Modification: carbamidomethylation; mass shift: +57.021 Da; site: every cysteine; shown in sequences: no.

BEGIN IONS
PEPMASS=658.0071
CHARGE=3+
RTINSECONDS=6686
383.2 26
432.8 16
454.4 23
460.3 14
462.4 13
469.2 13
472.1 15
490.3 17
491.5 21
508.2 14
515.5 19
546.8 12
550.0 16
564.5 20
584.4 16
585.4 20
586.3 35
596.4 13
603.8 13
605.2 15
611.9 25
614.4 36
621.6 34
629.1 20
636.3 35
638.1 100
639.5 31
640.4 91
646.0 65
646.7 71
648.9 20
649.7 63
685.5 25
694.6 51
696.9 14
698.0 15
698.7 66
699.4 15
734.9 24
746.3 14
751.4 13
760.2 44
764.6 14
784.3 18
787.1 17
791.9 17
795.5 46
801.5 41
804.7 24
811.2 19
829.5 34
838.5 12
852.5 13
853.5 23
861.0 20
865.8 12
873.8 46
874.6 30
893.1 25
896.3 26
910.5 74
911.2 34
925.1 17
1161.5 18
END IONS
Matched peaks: y3 = 383.2, y4 = 454.4, y5 = 585.4, y6 = 698.7, y14^2 = 801.5, b6 = 746.3, b10 = 1161.5, b11^2 = 638.1, b12^2 = 694.6, b13^2 = 760.2, b14^2 = 795.5, b15^2 = 861.0, b16^2 = 910.5, b12-18^2 = 685.5
Call: QELPFMATENIIMAMVK[+6.0201]
Conf.: high, 90%
Modifications: a heavy SILAC label on K17
Elemental formula: C81[13C]6H144N20O25S3
Calculated monoisotopic mass: 1970.9975 Da
Mass error: +1.0 ppm
Protein match: Adenylosuccinate lyase (Adsl, P54822)
Residues: 375-391
Neutral mass: 1970.999 Da
Residues whose order the peaks leave open: Q1-L3, P4-M6, A7-N10

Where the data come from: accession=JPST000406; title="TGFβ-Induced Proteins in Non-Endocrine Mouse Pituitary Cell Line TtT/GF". Sampled organism(s): Mus musculus. Sample conditions: strain: TtT/GF; material: cultured cells; silac mix: vehicle (light) and TGFβ (heavy); fraction: fraction 4. Enzyme used for proteolysis: trypsin. Instrument of acquisition: LTQ Orbitrap. The fragment scans are low resolution (about ±0.5 m/z).